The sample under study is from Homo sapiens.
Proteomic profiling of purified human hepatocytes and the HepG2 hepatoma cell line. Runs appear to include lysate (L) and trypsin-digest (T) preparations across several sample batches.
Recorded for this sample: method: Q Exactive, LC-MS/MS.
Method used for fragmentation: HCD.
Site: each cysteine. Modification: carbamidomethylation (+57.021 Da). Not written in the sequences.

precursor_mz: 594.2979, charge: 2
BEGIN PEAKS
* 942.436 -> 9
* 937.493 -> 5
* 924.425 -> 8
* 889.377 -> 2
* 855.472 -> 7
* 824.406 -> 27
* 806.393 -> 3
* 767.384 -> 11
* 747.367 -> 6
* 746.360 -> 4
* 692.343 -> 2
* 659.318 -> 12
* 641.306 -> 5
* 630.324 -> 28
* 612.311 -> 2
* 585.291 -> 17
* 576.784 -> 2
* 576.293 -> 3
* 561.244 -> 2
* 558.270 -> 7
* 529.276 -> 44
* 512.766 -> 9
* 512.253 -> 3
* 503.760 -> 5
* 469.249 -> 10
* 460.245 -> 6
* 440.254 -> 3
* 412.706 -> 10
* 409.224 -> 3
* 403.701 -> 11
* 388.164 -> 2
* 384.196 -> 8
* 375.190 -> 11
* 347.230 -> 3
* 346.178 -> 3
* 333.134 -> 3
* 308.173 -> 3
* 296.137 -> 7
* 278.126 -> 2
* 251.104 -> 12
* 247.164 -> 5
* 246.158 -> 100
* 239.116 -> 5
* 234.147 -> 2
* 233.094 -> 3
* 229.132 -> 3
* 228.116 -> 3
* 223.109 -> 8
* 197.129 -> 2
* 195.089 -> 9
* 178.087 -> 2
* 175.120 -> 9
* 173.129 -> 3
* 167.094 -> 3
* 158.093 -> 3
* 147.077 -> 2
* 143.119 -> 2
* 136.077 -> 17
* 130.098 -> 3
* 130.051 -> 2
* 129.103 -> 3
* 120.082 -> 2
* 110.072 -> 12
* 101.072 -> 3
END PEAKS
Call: YSIGHTPADAR, probability 99%
Chemical formula: C51H78N16O17; Calculated monoisotopic mass: 1186.5731 Da; Precursor mass error: +6.9 ppm; Backbone bonds with an ion: 8 of 10; Protein match: NAD(P)H dehydrogenase [quinone] 1 (NQO1, P15559); Residues whose order the peaks leave open: P7-D9
Identified fragments: 110.07 -> imm(H), 136.08 -> imm(Y), 158.09 -> y1-NH3, 167.09 -> int. GH-CO, 175.12 -> y1, 195.09 -> int. GH, 223.11 -> a2, 229.13 -> y2-NH3, 233.09 -> b2-H2O, 239.12 -> int. HT, 246.16 -> y2, 251.10 -> b2, 278.13 -> int. GHT-H2O, 296.14 -> int. GHT, 308.17 -> int. IGH, 346.18 -> b3-H2O, 375.19 -> y7-H2O^2, 384.20 -> y7^2, 403.70 -> y8-H2O^2, 409.22 -> int. IGHT, 412.71 -> y8^2, 460.25 -> y9-H2O^2, 469.25 -> y9^2, 503.76 -> y10-H2O^2, 512.25 -> y5-NH3, 512.77 -> y10^2, 529.28 -> y5, 558.27 -> b5, 585.29 -> precursor-H2O^2, 612.31 -> y6-H2O, 630.32 -> y6, 641.31 -> b6-H2O, 659.32 -> b6, 767.38 -> y7, 806.39 -> y8-H2O, 824.41 -> y8, 924.43 -> b9-H2O, 937.49 -> y9, 942.44 -> b9